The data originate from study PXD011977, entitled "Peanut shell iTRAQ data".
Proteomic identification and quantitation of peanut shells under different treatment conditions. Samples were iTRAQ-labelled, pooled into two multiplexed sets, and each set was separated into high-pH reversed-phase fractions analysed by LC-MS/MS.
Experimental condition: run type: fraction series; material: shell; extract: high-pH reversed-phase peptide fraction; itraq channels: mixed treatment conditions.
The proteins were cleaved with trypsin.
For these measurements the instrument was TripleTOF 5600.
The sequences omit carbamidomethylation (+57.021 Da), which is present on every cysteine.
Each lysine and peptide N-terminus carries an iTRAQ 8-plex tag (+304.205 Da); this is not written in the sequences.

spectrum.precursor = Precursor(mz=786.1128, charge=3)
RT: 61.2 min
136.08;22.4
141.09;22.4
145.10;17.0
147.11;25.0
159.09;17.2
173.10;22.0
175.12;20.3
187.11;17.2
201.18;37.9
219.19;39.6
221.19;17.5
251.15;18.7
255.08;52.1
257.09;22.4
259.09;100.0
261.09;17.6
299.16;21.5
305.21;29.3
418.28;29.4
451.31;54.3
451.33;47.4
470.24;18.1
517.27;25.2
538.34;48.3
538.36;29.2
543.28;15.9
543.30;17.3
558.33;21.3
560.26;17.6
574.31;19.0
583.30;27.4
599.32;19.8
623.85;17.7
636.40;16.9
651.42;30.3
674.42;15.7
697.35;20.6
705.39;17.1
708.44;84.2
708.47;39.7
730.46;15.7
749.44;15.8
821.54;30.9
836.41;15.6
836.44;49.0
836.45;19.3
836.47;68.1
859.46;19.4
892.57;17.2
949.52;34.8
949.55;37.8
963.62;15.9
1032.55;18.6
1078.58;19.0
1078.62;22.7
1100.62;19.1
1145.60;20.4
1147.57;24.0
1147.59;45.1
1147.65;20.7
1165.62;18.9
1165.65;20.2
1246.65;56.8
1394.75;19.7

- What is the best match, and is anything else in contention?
  VTAEMLESVEAALGLSK
Estimated confidence: 99%

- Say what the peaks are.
  - 451.33: y1
- 538.36: y2
- 651.42: y3
- 705.39: b4
- 708.47: y4
- 821.54: y5
- 836.45: b5
- 892.57: y6
- 949.52: b6
- 963.62: y7
- 1078.58: b7
- 1147.59: b8-H2O
- 1165.62: b8
- 1246.65: b9-H2O

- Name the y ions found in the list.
  y1, y2, y3, y4, y5, y6 and y7.

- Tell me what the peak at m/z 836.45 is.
  Peak at m/z 836.45, assigned b5: the first 5 residues (VTAEM), charge 1+.

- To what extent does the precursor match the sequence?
  With a calculated m/z of 786.1133, the error comes to -0.6 ppm.

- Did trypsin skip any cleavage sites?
  None present.